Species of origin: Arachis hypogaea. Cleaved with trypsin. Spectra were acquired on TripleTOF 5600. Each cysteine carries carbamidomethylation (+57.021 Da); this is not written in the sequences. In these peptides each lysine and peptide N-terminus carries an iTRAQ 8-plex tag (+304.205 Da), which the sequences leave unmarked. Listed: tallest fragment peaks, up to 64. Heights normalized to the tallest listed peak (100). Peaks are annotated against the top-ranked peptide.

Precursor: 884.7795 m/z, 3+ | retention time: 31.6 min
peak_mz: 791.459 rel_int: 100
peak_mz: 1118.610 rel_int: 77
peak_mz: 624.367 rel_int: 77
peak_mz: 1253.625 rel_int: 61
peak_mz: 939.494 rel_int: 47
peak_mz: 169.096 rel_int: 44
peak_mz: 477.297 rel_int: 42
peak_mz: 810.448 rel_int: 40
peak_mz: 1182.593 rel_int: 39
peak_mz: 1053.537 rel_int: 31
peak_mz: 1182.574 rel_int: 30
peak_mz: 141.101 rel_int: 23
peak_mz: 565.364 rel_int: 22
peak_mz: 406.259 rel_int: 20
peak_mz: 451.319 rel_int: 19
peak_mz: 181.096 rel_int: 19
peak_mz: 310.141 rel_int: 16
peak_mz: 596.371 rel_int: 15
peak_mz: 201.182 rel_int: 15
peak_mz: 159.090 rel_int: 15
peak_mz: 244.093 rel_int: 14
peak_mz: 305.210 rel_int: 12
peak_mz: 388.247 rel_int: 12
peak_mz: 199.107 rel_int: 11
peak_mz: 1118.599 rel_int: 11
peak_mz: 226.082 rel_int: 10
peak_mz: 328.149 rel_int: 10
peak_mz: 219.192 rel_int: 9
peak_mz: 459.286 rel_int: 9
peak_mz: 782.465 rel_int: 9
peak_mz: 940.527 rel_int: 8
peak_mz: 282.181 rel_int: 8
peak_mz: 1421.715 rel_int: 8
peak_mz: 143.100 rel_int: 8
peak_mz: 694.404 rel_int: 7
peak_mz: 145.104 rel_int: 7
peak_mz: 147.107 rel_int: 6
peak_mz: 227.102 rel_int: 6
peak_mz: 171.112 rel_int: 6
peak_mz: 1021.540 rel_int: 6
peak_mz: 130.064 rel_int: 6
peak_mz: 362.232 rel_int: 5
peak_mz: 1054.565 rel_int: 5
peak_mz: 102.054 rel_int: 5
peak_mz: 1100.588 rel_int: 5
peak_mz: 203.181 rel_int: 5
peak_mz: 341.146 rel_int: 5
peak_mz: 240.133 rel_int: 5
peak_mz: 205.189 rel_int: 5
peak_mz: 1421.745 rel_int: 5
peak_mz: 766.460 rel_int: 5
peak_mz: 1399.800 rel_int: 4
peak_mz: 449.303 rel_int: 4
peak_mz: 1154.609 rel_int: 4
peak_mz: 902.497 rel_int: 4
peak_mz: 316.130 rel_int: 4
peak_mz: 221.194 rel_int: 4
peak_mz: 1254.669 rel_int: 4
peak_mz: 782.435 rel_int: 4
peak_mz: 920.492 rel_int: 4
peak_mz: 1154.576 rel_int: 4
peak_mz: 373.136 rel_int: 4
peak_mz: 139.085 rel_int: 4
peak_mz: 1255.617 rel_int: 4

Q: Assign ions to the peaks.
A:
y1 +K 451.319
y2 +N 565.364
y3 +E 694.404
y4 +P 791.459
y5 +E 920.492
y6 +T 1021.540
y7 +P 1118.599
y10 +PAL 1399.800
b1 +T 406.259
b2 +A 477.297
b3 +F 624.367
b4 +W 810.448
b5 +E 939.494
b6 +N 1053.537
b7 +E 1182.574
b8 +A 1253.625
b10 +PA 1421.715
y5-H2O 902.497
y7-H2O 1100.588
b2-H2O 459.286
a2 449.303
a3 596.371
a7 1154.576
internal-AP-CO 141.101
internal-AP 169.096
internal-PT-CO 171.112
internal-PT-H2O 181.096
internal-PT 199.107
internal-EN-H2O 226.082
internal-EP 227.102
internal-APA 240.133
internal-EN 244.093
internal-PAL 282.181
internal-PTE-H2O 310.141
internal-WE 316.130
internal-PTE 328.149
internal-PEN 341.146
internal-ENE 373.136
imm(W) 159.090

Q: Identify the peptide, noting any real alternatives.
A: TAFWENEAPALPTEPENK, almost certain

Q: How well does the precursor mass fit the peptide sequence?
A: A theoretical m/z of 884.7970 puts the error at -19.8 ppm.

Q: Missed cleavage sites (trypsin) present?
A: Missed sites: 0.

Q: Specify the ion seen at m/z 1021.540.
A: The peak at m/z 1021.540 comes from y6, that is, the last 6 residues (TEPENK), charge 1+.